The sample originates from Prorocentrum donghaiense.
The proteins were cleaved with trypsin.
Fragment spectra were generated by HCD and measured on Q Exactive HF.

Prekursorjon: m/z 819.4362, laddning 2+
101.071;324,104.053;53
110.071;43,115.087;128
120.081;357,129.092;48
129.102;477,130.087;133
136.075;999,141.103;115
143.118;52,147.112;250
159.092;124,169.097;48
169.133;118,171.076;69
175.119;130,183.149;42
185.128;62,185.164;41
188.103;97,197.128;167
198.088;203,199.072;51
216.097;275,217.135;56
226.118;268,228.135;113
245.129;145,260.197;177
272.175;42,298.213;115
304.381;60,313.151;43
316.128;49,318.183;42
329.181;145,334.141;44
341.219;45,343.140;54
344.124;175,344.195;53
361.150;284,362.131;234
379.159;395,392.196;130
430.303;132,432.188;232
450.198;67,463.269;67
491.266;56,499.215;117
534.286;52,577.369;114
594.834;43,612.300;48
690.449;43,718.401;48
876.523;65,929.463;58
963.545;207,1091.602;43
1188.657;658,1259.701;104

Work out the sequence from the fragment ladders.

A precursor at m/z 819.4362 with charge 2+ means a neutral mass of 1636.858 Da.

We read the y series from the C-terminus, starting from water plus a proton (19.018):
y1 147.112: +128.094 = K
y2 260.197: +113.085 = L/I
y4 430.303: +170.106 = a gap that may be A + V, or G + L/I (this step gives no order)
y5 577.369: +147.066 = F
y6 690.449: +113.080 = L/I
y ion 876.523: +186.074 = a gap that may be W, or A + D, or E + G (this step gives no order)
y ion 963.545: +87.022 = S
y ion 1091.602: +128.057 = Q
y ion 1188.657: +97.055 = P
y ion 1259.701: +71.044 = A
MH+ exceeds the last y ion by 378.16, corresponding to an unassigned stretch

The b-ion series, read from the N-terminus, with a start of 1.007 (one proton):
b2 216.097: +215.090 = a gap that may be N + T, or Q + S (this step gives no order)
b3 379.159: +163.062 = Y
b4 450.198: +71.039 = A

Combined: (215.090 Da)YAPQS(186.074 Da)LF(170.106 Da)LK. These steps give only the mass of each gap. Read L as L or I.

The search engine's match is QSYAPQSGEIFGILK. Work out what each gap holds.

215.090 = QS (calculated 215.091)
186.074 = GE (calculated 186.064)
170.106 = GI (calculated 170.106)
Its calculated mass is 1636.846 Da, and the precursor gives 1636.858.

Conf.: 90%
Fragment annotation: a1 101.071, imm F 120.081, y1-H2O 129.102, y1-NH3 130.087, imm Y 136.075, AP-CO internal 141.103, y1 147.112, AP internal 169.097, a2 188.103, b2-H2O 198.088, b2-NH3 199.072, b2 216.097, PQ internal 226.118, y2 260.197, PQS internal 313.151, IFG internal 318.183, b3-H2O 361.150, b3-NH3 362.131, b3 379.159, y4 430.303, b4-H2O 432.188, b4 450.198, PQSGE internal 499.215, y5 577.369, y11(2+) 594.834, PQSGEI internal 612.300, y6 690.449, y8 876.523, y9 963.545, y10 1091.602, y11 1188.657, y12 1259.701